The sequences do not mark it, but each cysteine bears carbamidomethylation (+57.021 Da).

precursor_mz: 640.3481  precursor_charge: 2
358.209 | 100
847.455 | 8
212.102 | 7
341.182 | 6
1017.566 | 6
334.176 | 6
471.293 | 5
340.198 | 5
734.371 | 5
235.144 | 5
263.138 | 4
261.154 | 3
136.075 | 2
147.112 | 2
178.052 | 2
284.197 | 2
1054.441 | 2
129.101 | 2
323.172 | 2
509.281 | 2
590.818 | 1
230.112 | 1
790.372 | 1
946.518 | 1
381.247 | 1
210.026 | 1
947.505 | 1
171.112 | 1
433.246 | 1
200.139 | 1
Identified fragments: 147.112 -> y1, 734.371 -> y6, 847.455 -> y7, 946.518 -> y8, 1017.566 -> y9, 509.281 -> y9^2+, 590.818 -> y10^2+, 263.138 -> b2, 334.176 -> b3, 433.246 -> b4, 129.101 -> y1-H2O, 235.144 -> a2, 284.197 -> int. AVL, 136.075 -> immonium Y
Rank 1: VYAVLSDKEQK
ID confidence: 99%
Modifications: none
Calculated monoisotopic mass: 1278.6820 Da
Intensity explained: 25%
Bond coverage: 6 of 10
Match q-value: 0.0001
Protein match: DnaJ homolog subfamily C member 9 (Dnajc9, Q91WN1)
Location: 65-75
Protein's organism: Mus musculus
Precursor neutral mass: 1278.682 Da
Residues the ladder does not order: S6-Q10

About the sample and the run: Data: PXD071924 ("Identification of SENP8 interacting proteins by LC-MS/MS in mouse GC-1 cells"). The sample comes from Mus musculus. Experimental condition: strain: GC-1 spermatogonial cell line; material: cell lysate; genotype: Flag-SENP8 overexpression; extract: anti-Flag immunoprecipitation, in-gel digest. Proteins were subjected to digestion with trypsin. Data acquired on Orbitrap Fusion Lumos. Fragment peaks have been charge-reduced to 1+ wherever their charge could be determined.